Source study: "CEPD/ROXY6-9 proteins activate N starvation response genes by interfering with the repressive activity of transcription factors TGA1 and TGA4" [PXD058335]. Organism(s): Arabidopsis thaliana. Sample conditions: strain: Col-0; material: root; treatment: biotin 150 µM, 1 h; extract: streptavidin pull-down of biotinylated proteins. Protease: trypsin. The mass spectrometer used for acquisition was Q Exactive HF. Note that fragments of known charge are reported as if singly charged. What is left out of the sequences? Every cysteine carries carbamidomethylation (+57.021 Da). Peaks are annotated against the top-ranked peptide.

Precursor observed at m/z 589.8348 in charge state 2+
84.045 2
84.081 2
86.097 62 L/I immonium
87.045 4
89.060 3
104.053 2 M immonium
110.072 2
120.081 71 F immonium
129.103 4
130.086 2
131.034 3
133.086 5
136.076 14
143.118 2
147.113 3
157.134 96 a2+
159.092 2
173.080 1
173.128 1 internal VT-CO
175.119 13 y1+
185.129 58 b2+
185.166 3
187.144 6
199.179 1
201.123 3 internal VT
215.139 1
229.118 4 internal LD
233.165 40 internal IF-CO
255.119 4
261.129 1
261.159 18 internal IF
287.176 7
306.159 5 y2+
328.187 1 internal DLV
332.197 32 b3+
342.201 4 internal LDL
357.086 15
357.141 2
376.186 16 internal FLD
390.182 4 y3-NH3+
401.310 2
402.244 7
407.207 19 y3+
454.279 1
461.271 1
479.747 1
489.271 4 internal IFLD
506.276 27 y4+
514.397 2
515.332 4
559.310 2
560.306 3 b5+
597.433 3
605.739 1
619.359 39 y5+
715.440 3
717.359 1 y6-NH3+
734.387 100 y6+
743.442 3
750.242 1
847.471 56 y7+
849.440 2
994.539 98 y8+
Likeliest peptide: AIFLDLVTMR (very high)
Modified residues: none; Formula: C54H91N13O14S; Theoretical neutral mass: 1177.6529 Da; Precursor error: +1.8 ppm; Explained intensity: 87%; Measured neutral mass: 1177.655 Da; Residues whose order the peaks leave open: A1-I2